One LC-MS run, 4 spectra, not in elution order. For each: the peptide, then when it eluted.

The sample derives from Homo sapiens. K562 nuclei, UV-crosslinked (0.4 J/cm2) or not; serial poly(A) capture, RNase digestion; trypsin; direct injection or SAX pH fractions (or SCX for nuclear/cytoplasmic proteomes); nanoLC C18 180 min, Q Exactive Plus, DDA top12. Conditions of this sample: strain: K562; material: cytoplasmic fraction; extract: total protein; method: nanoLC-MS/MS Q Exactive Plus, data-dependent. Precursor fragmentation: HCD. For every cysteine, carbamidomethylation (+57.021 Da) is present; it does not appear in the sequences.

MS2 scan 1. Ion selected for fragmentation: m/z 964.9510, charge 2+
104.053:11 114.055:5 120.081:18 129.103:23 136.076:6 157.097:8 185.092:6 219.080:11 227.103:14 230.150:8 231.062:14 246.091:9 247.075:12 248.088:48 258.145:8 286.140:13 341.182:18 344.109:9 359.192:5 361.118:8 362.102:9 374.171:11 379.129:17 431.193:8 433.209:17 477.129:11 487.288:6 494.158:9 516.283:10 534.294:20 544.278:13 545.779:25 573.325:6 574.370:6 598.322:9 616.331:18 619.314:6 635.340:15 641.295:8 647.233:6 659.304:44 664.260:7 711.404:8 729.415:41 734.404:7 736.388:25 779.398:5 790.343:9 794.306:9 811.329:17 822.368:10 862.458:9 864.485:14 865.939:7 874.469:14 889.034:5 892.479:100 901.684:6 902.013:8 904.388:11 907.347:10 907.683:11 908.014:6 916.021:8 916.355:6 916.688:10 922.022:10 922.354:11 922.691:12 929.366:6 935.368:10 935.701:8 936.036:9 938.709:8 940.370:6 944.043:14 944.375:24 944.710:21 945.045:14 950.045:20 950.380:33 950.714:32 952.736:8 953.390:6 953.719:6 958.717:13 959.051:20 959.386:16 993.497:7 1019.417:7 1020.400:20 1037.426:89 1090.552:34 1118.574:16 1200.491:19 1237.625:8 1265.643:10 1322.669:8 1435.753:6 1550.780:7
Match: GVTTKELYPEFGLDMND
Match probability: 99%
Peak annotations: 248.088: y2 +ND; 379.129: y3 +M; 494.158: y4 +D; 664.260: y6 +GL; 811.329: y7 +F; 940.370: y8 +E; 1037.426: y9 +P; 1200.491: y10 +Y; 157.097: b2 +GV; 258.145: b3 +T; 359.192: b4 +T; 487.288: b5 +K; 616.331: b6 +E; 729.415: b7 +L; 892.479: b8 +Y; 1118.574: b10 +PE; 1265.643: b11 +F; 1322.669: b12 +G; 1435.753: b13 +L; 1550.780: b14 +D; 231.062: y2-NH3; 361.118: y3-H2O; 362.102: y3-NH3; 477.129: y4-NH3; 647.233: y6-NH3; 794.306: y7-NH3; 922.354: y8-H2O; 1019.417: y9-H2O; 1020.400: y9-NH3; 341.182: b4-H2O; 598.322: b6-H2O; 711.404: b7-H2O; 874.469: b8-H2O; 129.103: a2; 230.150: a3; 864.485: a8; 219.080: int(DM-CO); 227.103: int(PE); 246.091: int(MN); 247.075: int(DM); 286.140: int(GLD); 374.171: int(PEF); 431.193: int(PEFG); 433.209: int(FGLD); 534.294: int(KELY); 544.278: int(PEFGL); 659.304: int(PEFGLD); 104.053: imm(M); 120.081: imm(F); 136.076: imm(Y)
Eluted at 132.5 min

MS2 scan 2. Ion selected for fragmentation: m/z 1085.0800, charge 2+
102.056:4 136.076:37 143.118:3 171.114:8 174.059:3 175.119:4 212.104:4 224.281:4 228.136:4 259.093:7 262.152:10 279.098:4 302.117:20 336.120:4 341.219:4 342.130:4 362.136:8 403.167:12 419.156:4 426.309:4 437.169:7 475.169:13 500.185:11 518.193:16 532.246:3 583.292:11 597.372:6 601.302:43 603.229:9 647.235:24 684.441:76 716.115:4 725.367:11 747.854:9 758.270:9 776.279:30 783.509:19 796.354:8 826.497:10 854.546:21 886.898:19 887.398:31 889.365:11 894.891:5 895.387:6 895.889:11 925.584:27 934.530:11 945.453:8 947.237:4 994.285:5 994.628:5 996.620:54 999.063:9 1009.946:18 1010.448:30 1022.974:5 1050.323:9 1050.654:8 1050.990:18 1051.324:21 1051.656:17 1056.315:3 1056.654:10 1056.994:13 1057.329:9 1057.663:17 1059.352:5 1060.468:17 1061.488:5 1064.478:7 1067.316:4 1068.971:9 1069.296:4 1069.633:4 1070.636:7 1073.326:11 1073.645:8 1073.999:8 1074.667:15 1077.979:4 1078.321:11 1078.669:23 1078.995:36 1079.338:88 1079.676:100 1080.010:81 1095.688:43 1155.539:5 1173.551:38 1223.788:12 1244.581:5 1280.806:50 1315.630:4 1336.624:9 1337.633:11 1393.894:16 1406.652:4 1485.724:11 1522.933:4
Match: (ac)-MQTDEEIGKVAAAVPVIISR
Match probability: 99%
Peak annotations: 175.119: y1 +R; 262.152: y2 +S; 684.441: y6; 783.509: y7 +V; 854.546: y8 +A; 925.584: y9 +A; 996.620: y10 +A; 1095.688: y11 +V; 1223.788: y12 +K; 1280.806: y13 +G; 1393.894: y14 +I; 1522.933: y15 +E; 826.497: y16++ +E; 934.530: y18++ +TD; 174.059: b1 +(ac)-M; 302.117: b2 +Q; 403.167: b3 +T; 518.193: b4 +D; 647.235: b5 +E; 776.279: b6 +E; 889.365: b7 +I; 1173.551: b10 +GKV; 1244.581: b11 +A; 1315.630: b12 +A; 1485.724: b14 +AV; 1078.669: y11-NH3; 500.185: b4-H2O; 758.270: b6-H2O; 1155.539: b10-H2O; 475.169: int(TDEE); 102.056: imm(E)
Eluted at 167.4 min

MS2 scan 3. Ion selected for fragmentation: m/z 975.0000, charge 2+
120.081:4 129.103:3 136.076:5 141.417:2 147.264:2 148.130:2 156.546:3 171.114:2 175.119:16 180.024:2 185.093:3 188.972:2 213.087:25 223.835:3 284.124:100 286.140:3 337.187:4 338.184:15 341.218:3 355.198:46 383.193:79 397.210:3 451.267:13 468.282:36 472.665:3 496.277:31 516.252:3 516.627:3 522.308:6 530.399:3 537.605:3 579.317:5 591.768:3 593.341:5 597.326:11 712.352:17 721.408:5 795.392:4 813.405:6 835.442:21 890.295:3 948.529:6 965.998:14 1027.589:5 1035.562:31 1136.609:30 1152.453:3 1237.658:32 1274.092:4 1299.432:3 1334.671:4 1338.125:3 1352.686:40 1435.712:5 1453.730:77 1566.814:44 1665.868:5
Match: PDAVLTDTTSLNQAALYR
Match probability: 99%
Peak annotations: 175.119: y1 +R; 338.184: y2 +Y; 451.267: y3 +L; 522.308: y4 +A; 593.341: y5 +A; 721.408: y6 +Q; 835.442: y7 +N; 948.529: y8 +L; 1035.562: y9 +S; 1136.609: y10 +T; 1237.658: y11 +T; 1352.686: y12 +D; 1453.730: y13 +T; 1566.814: y14 +L; 213.087: b2 +PD; 284.124: b3 +A; 383.193: b4 +V; 496.277: b5 +L; 597.326: b6 +T; 712.352: b7 +D; 813.405: b8 +T; 1334.671: y12-H2O; 1435.712: y13-H2O; 579.317: b6-H2O; 795.392: b8-H2O; 185.093: a2; 355.198: a4; 468.282: a5; 965.998: parent-H2O++; 171.114: int(AV); 286.140: int(DAV); 136.076: imm(Y)
Eluted at 109.7 min

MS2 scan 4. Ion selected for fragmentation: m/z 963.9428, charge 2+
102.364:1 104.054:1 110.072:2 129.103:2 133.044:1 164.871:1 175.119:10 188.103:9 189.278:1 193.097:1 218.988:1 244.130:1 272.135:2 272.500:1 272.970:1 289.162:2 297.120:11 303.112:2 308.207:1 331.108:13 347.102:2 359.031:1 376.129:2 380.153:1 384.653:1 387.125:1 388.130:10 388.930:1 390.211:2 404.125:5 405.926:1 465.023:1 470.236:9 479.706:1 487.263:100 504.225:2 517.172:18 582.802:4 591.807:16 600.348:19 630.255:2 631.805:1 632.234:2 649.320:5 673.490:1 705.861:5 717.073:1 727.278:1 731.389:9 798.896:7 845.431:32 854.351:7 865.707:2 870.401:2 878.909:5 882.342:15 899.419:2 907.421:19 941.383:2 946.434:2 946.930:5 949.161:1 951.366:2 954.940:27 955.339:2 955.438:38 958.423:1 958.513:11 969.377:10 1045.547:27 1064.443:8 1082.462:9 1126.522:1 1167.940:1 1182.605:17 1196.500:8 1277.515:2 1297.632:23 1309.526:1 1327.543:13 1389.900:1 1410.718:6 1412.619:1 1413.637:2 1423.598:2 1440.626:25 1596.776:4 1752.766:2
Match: (ac)-AGCGEIDHSINMLPTNR
Match probability: 99%
Peak annotations: 175.119: y1 +R; 289.162: y2 +N; 390.211: y3 +T; 487.263: y4 +P; 600.348: y5 +L; 731.389: y6 +M; 845.431: y7 +N; 958.513: y8 +I; 1045.547: y9 +S; 1182.605: y10 +H; 591.807: y10++; 1297.632: y11 +D; 649.320: y11++; 1410.718: y12 +I; 705.861: y12++; 1596.776: y14 +GE; 798.896: y14++; 878.909: y15++ +C; 907.421: y16++ +G; 331.108: b3 +(ac)-AGC; 388.130: b4 +G; 517.172: b5 +E; 630.255: b6 +I; 882.342: b8 +DH; 969.377: b9 +S; 1082.462: b10 +I; 1196.500: b11 +N; 1327.543: b12 +M; 1440.626: b13 +L; 1752.766: b16 +PTN; 272.135: y2-NH3; 470.236: y4-NH3; 582.802: y10-H2O++; 870.401: y15-NH3++; 727.278: b7-H2O; 951.366: b9-H2O; 1064.443: b10-H2O; 1309.526: b12-H2O; 1423.598: b13-NH3; 303.112: a3; 854.351: a8; 941.383: a9; 954.940: parent-H2O++; 955.438: parent-NH3++; 347.102: int(CGE); 404.125: int(GCGE); 104.054: imm(M); 110.072: imm(H); 133.044: imm(C(cam))
Eluted at 101.7 min